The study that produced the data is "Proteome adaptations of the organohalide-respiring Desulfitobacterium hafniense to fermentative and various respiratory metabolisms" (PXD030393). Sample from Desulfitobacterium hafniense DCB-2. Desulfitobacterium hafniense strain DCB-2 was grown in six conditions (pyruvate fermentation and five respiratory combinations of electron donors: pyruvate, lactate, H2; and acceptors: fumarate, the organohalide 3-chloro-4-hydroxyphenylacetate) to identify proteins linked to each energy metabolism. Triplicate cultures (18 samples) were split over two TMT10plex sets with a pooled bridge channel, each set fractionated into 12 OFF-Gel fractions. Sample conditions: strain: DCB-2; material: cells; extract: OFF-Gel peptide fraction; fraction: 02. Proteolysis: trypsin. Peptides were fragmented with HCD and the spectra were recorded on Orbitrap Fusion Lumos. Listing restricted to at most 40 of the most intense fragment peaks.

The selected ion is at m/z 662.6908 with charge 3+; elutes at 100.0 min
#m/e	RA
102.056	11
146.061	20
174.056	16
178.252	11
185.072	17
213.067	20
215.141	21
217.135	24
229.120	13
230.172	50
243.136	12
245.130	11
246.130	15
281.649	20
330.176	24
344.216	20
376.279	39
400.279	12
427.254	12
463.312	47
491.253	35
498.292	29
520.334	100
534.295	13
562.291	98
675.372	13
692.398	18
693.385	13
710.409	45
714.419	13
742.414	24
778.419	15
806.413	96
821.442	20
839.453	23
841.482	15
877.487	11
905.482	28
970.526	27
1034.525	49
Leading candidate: (+229.16)-NM(+15.99)APFVELEW(+3.99)GSK(+229.16), highly likely
PTMs: a TMT 6/10/11-plex tag on the N-terminus, oxidation on M2, oxidation to kynurenine on W10 and a TMT 6/10/11-plex tag on K13
Formula: C84[13C]8H142N18[15N]2O26S
Monoisotopic mass: 1985.0334 Da
Explained intensity: 84%
Protein's organism: Desulfitobacterium hafniense
Measured neutral mass: 1985.051 Da
Order not fixed by the main ion series: P4-F5
What each peak is:
* 376.28 = y1
* 463.31 = y2
* 520.33 = y3
* 710.41 = y4
* 839.45 = y5
* 344.22 = b1
* 491.25 = b2
* 562.29 = b3
* 806.41 = b5
* 905.48 = b6
* 1034.53 = b7
* 692.40 = y4-H2O
* 693.39 = y4-NH3
* 821.44 = y5-H2O
* 427.25 = b2-CH4SO
* 498.29 = b3-CH4SO
* 742.41 = b5-CH4SO
* 841.48 = b6-CH4SO
* 970.53 = b7-CH4SO
* 534.30 = a3
* 778.42 = a5
* 877.49 = a6
* 215.14 = int(EL-CO)
* 217.14 = int(PF-CO)
* 229.12 = int(VE)
* 243.14 = int(EL)
* 245.13 = int(PF)
* 102.06 = imm. E
* 230.17 = intact tag